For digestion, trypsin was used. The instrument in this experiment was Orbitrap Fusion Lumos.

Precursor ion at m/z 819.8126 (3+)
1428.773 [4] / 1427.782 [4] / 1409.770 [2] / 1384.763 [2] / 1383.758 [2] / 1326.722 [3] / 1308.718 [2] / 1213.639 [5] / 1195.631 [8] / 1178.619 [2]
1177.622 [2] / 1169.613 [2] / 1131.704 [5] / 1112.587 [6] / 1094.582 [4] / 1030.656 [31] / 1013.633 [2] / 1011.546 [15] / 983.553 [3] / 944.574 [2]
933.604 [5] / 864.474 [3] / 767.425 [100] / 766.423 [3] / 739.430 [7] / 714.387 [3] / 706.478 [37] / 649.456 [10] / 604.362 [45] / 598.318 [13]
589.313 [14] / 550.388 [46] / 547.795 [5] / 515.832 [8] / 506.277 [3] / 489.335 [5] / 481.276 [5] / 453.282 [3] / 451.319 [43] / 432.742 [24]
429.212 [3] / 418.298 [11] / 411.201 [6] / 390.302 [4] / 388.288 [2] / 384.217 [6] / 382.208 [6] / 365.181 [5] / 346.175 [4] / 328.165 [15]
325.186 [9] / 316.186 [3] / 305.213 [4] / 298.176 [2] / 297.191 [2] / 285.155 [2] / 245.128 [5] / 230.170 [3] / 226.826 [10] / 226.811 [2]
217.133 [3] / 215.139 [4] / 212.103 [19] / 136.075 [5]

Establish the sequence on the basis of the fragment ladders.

Precursor neutral mass is 2456.416 Da (m/z 819.8126, charge state 3+).

y-ion series, C-terminus onward, starting at 19.018 (water plus a proton):
y1 451.319: +432.301 = K(+304.21)
y2 550.388: +99.069 = V
y3 649.456: +99.068 = V
y4 706.478: +57.022 = G
y6 933.604: +227.126 = a gap that fits A + R, or L/I + N, or Q + V (order open)
y7 1030.656: +97.052 = P
y8 1131.704: +101.048 = T
Spacing between the final y ion and MH+: 1325.72 = unidentified residues

For the b series, read from the N-terminus and start from a proton (1.007):
b1 418.298: +417.291 = L/I with the terminal +304.21
b2 489.335: +71.037 = A
b3 604.362: +115.027 = D
b4 767.425: +163.063 = Y
b5 864.474: +97.049 = P
b6 1011.546: +147.072 = F
b7 1112.587: +101.041 = T
b8 1213.639: +101.052 = T
b9 1326.722: +113.083 = L/I
b10 1427.782: +101.060 = T

The steps fix [TMTpro]-LADYPFTTLTP{227.126}GVVK[TMTpro], where a mass stands for residues that they leave open. Leu and Ile weigh the same, so both are written L.

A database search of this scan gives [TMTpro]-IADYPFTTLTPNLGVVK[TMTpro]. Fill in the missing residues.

227.126 = NL (calculated 227.127)
The whole peptide comes to 2456.418 Da, against 2456.416 measured.

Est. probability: 99%
Fragment assignments:
immonium Y	136.075
int(PN)	212.103
int(TL)	215.139
int(PF-CO)	217.133
int(PF)	245.128
int(NLG)	285.155
int(TTL-H2O)	298.176
intact tag	305.213
int(TTL)	316.186
int(PNL)	325.186
int(PFT-H2O)	328.165
int(PFT)	346.175
int(PNLG)	382.208
a1	390.302
b1	418.298
y1	451.319
int(PNLGV)	481.276
b2	489.335
y7++	515.832
y2	550.388
b3	604.362
y3	649.456
y4	706.478
a4	739.430
b4	767.425
b5	864.474
y6	933.604
a6	983.553
b6	1011.546
y7-NH3	1013.633
y7	1030.656
b7-H2O	1094.582
b7	1112.587
y8	1131.704
b8-H2O	1195.631
b8	1213.639
b9-H2O	1308.718
b9	1326.722
b10-H2O	1409.770
b10	1427.782
b10 13C	1428.773